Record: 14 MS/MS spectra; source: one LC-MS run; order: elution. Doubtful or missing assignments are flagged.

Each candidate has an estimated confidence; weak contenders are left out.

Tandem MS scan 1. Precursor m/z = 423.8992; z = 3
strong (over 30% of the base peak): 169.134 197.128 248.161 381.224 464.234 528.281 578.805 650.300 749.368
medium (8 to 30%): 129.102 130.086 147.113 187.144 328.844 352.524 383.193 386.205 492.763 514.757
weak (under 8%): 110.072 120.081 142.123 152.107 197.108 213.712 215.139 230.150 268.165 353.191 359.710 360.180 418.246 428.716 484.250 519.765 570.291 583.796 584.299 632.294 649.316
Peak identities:
- 147.113: y(1)
- 359.710: y(6)(2+)
- 492.763: y(8)(2+)
- 328.844: y(8)(3+)
- 528.281: y(9)(2+)
- 352.524: y(9)(3+)
- 578.805: y(10)(2+)
- 386.205: y(10)(3+)
- 215.139: b(2)
- 484.250: b(9)(2+)
- 129.102: y(1)-18
- 130.086: y(1)-17
- 519.765: y(9)-17(2+)
- 570.291: y(10)-17(2+)
- 197.128: b(2)-18
- 268.165: b(3)-18
- 187.144: a(2)
- 110.072: imm H
Assignment: LTAHEGCRVRK (strong, 90%)
Modified residues: none
Cleavages seen: 6 of 10
Precursor neutral mass: 1268.676 Da

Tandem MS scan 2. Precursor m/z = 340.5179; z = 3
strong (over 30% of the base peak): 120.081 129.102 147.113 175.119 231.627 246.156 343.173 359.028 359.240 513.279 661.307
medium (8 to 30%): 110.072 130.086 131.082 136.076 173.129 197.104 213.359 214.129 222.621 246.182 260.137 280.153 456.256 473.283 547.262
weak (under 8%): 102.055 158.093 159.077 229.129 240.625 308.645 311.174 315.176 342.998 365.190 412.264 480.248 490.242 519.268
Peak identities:
- 175.119: y(1)
- 246.156: y(2)
- 359.240: y(3)
- 473.283: y(4)
- 214.129: b(2)
- 343.173: b(3)
- 490.242: b(4)
- 547.262: b(5)
- 661.307: b(6)
- 158.093: y(1)-17
- 229.129: y(2)-17
- 456.256: y(4)-17
- 513.279: y(5)-17
- 197.104: b(2)-17
- 315.176: a(3)
- 519.268: a(5)
- 102.055: imm E
- 120.081: imm F
Assignment: GREFGNLAR (very strong, 98%)
Modified residues: none
Cleavages seen: 7 of 8
Precursor neutral mass: 1018.532 Da

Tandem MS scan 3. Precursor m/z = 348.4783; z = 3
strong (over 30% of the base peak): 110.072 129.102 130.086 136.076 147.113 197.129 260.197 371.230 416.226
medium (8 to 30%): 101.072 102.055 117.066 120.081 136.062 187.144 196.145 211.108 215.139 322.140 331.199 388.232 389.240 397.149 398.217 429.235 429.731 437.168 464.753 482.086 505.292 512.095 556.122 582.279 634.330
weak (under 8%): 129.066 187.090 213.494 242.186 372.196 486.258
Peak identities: no assignments
Assignment: unidentified
Precursor neutral mass: 1042.413 Da

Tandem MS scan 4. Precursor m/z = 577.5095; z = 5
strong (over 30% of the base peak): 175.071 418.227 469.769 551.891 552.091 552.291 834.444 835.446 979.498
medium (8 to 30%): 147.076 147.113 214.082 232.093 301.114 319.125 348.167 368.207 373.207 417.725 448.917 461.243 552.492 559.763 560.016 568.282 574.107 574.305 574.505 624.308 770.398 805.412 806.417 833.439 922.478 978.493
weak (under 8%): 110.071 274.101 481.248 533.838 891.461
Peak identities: no assignments
Assignment: no peptide assigned
Precursor neutral mass: 2882.511 Da

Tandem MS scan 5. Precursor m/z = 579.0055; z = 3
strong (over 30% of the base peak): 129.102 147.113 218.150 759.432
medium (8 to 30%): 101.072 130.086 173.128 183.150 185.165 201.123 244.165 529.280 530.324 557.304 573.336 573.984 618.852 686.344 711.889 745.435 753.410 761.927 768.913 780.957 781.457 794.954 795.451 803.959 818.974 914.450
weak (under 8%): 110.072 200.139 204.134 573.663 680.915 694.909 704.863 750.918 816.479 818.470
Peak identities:
- 147.113: y(1)
- 218.150: y(2)
- 761.927: y(13)(2+)
- 818.470: y(14)(2+)
- 694.909: b(12)(2+)
- 759.432: b(13)(2+)
- 794.954: b(14)(2+)
- 129.102: y(1)-18
- 130.086: y(1)-17
- 200.139: y(2)-18
- 201.123: y(2)-17
- 753.410: y(13)-17(2+)
- 750.918: b(13)-17(2+)
- 185.165: a(2)
- 101.072: imm Q
- 110.072: imm H
- 795.451: b(14)(2+)+i
- 818.974: y(14)(2+)+i
Assignment: VLQEIHRRIGSVEAK (strong, 90%)
Modified residues: none
Cleavages seen: 5 of 14
Precursor neutral mass: 1733.995 Da

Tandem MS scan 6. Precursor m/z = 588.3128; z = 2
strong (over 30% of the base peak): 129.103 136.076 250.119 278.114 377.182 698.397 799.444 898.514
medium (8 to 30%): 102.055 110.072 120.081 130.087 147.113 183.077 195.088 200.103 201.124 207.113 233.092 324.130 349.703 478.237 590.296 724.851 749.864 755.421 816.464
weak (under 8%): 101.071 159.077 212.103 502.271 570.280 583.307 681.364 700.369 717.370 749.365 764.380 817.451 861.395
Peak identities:
- 502.271: y(4)
- 698.397: y(6)
- 349.703: y(6)(2+)
- 799.444: y(7)
- 898.514: y(8)
- 278.114: b(2)
- 377.182: b(3)
- 478.237: b(4)
- 681.364: y(6)-17
- 250.119: a(2)
- 201.124: int(VT)
- 136.076: imm Y
Assignment: NYVTPVNRNV (moderate, 70%)
Precursor neutral mass: 1174.611 Da

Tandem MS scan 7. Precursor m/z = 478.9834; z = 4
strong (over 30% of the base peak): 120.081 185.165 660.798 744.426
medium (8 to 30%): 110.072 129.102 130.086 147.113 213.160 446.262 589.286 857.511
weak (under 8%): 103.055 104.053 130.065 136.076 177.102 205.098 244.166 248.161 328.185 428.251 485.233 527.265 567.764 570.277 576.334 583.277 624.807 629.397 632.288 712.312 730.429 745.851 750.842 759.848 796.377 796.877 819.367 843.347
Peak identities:
- 147.113: y(1)
- 248.161: y(2)
- 446.262: y(4)
- 527.265: y(13)(3+)
- 570.277: y(14)(3+)
- 589.286: y(15)(3+)
- 205.098: b(2)
- 129.102: y(1)-18
- 130.086: y(1)-17
- 428.251: y(4)-18
- 177.102: a(2)
- 104.053: imm M
- 120.081: imm F
Assignment: FGEIRECMVMRDPTTK (strong, 90%)
Modified residues: none
Cleavages seen: 6 of 15
Precursor neutral mass: 1911.904 Da
Probably co-isolated: VLDLQQIK/2 at m/z 478.79, with b(2) 213.160, b(3) 328.185, y(5) 629.397, y(6) 744.426, y(7) 857.511

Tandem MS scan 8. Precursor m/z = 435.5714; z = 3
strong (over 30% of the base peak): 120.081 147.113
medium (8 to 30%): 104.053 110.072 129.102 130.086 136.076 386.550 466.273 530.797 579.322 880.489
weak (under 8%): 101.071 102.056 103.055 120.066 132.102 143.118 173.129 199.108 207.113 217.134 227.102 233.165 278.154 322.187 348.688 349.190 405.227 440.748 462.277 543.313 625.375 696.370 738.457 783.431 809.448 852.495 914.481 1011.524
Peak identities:
- 147.113: y(1)
- 278.154: y(2)
- 349.190: y(3)
- 462.277: y(4)
- 466.273: y(8)(2+)
- 530.797: y(9)(2+)
- 579.322: y(10)(2+)
- 386.550: y(10)(3+)
- 129.102: y(1)-18
- 130.086: y(1)-17
- 217.134: a(2)
- 199.108: int(PE-28)
- 227.102: int(PE)
- 696.370: int(PEARLE)
- 102.056: imm E
- 104.053: imm M
- 120.081: imm F
Assignment: FPEARLELAMK (strong, 90%)
Modified residues: none
Cleavages seen: 7 of 10
Precursor neutral mass: 1303.692 Da

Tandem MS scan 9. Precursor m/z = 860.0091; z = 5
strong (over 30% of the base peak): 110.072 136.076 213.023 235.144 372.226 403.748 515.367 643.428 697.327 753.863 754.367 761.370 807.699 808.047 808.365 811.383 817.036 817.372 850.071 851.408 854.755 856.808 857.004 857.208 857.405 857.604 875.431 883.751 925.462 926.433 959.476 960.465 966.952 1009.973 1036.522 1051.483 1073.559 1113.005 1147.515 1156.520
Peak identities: no assignments
Assignment: no reliable match
Precursor neutral mass: 4295.009 Da

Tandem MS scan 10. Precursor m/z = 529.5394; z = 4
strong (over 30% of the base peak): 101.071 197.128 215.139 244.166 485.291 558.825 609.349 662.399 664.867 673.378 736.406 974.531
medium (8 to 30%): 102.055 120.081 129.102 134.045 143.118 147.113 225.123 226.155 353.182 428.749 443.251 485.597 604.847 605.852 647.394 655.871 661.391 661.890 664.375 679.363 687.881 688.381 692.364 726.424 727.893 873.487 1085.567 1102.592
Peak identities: no assignments
Assignment: unidentified
Precursor neutral mass: 2114.128 Da

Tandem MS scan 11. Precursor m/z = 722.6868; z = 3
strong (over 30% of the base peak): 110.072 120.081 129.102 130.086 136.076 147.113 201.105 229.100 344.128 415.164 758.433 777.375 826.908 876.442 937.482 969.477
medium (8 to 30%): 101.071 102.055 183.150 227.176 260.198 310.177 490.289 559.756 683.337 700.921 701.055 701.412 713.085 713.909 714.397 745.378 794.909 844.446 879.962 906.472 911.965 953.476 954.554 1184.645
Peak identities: no assignments
Assignment: no peptide assigned
Precursor neutral mass: 2165.039 Da

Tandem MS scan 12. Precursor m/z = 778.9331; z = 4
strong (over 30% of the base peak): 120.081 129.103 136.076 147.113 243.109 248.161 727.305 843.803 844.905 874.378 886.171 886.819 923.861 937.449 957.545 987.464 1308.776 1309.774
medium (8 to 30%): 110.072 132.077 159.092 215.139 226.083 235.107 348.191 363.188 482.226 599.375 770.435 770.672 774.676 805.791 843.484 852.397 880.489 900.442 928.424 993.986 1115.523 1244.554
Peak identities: no assignments
Assignment: not identified
Precursor neutral mass: 3111.703 Da

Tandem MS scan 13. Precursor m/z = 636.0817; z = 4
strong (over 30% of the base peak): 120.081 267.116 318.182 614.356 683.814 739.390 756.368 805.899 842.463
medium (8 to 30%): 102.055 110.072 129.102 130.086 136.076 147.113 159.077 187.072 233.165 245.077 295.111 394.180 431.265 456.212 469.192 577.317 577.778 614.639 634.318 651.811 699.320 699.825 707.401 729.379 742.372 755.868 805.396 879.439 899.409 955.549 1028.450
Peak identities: no assignments
Assignment: unknown
Precursor neutral mass: 2540.298 Da

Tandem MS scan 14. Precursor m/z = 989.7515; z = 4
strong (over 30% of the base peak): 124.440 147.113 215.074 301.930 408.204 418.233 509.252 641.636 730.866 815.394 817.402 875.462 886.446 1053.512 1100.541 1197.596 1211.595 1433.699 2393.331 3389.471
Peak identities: no assignments
Assignment: not identified
Precursor neutral mass: 3954.977 Da

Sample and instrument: The sample was obtained from Mus musculus. Conditions of this sample: strain: C57BL/10J; extract: SDS lysate, MED FASP LysC and trypsin digest. The proteins were cleaved with trypsin. Mass spectrometer Q Exactive HF, fragmentation HCD.